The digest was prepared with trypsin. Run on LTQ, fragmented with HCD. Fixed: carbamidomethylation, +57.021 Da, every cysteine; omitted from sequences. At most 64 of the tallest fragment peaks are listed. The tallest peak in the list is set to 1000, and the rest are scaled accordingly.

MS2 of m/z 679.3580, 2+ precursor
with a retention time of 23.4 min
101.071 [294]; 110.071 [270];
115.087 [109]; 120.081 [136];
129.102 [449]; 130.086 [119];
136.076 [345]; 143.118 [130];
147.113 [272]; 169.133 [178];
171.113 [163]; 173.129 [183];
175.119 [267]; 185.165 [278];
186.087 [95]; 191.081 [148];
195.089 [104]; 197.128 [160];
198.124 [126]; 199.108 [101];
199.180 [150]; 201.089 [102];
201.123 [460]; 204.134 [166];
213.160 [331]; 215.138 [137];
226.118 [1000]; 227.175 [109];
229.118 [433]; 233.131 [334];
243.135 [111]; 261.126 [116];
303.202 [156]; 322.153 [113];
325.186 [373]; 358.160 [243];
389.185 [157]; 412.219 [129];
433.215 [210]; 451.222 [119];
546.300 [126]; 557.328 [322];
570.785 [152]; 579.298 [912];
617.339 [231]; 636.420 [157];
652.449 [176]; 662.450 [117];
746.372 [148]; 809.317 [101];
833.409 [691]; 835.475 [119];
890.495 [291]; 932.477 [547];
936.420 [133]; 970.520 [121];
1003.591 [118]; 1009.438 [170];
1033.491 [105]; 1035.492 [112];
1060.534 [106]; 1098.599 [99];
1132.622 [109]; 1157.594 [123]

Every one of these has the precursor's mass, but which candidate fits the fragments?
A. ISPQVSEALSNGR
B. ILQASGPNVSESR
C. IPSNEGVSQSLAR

Best fit: A

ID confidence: 99%
Labelled peaks: 101.071 [immonium Q], 173.129 [a2], 175.119 [y1], 201.123 [b2], 325.186 [int. PQV], 412.219 [int. SPQV], 433.215 [y4], 546.300 [y5], 570.785 [y11-NH3²⁺], 579.298 [y11²⁺], 617.339 [y6], 746.372 [y7], 833.409 [y8], 932.477 [y9], 1060.534 [y10], 1157.594 [y11]